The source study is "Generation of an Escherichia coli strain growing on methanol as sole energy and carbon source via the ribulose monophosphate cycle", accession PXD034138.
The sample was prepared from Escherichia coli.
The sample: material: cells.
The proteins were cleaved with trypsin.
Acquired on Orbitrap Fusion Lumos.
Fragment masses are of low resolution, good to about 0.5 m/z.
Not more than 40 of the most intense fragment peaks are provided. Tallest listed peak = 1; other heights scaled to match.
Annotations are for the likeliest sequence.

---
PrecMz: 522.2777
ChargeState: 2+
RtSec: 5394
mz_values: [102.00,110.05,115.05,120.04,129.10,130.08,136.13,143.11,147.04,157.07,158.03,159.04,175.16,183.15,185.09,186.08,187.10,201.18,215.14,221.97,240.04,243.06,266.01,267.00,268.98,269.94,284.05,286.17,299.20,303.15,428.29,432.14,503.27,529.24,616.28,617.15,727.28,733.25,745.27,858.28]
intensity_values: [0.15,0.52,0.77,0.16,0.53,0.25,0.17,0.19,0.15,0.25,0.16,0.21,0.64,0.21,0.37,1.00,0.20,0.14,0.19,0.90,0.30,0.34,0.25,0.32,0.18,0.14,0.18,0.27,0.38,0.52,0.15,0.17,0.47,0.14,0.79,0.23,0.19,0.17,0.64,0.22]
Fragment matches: 175.16 = y1 +R, 303.15 = y2 +Q, 432.14 = y3 +E, 503.27 = y4 +A, 616.28 = y5 +L, 745.27 = y6 +E, 115.05 = b1 +[+43.0058]-A, 186.08 = b2 +A, 299.20 = b3 +L, 428.29 = b4 +E, 157.07 = y1-H2O, 286.17 = y2-NH3, 617.15 = y5 M+1
ID: [+43.0058]-AALELAEQR (highly likely, 90%)
Mass error: +0.1 ppm
Intensity explained: 47%
Backbone bonds with an ion: 8 of 8
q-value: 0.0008
Protein: Small ribosomal subunit protein uS4 (rpsD, P0A7W0)